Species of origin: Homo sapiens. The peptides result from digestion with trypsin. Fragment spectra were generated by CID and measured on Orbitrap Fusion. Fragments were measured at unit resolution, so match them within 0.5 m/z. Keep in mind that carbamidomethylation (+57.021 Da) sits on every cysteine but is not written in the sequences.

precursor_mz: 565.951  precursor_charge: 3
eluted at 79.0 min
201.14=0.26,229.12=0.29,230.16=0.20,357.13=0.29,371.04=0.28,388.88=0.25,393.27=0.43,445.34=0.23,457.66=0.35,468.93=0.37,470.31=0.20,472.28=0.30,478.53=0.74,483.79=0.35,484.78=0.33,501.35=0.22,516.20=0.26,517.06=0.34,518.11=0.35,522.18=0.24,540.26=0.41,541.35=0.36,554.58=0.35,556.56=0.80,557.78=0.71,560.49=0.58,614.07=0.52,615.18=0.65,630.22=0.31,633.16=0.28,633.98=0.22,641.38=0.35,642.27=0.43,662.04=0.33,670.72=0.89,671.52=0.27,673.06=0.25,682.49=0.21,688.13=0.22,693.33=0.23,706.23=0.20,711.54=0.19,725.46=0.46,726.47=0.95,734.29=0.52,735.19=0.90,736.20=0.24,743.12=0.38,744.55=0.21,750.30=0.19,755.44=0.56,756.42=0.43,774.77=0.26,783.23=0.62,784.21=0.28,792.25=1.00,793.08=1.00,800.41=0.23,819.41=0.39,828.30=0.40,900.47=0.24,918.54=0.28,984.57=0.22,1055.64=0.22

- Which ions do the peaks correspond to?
  393.27 -> y3, 540.26 -> y4, 641.38 -> y5, 755.44 -> y6, 556.56 -> y9^2, 614.07 -> y10^2, 670.72 -> y11^2, 734.29 -> y12^2, 792.25 -> y13^2, 229.12 -> b2, 470.31 -> b4, 1055.64 -> b9, 201.14 -> a2, 357.13 -> b3 or b6^2

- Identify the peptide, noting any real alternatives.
  LDQLDKDINTFSMR
P(correct): 99%

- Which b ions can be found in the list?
  b2, b4 and b9.

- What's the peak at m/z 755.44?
  Peak m/z 755.44 -> y6: the last 6 residues (NTFSMR), charge 1+.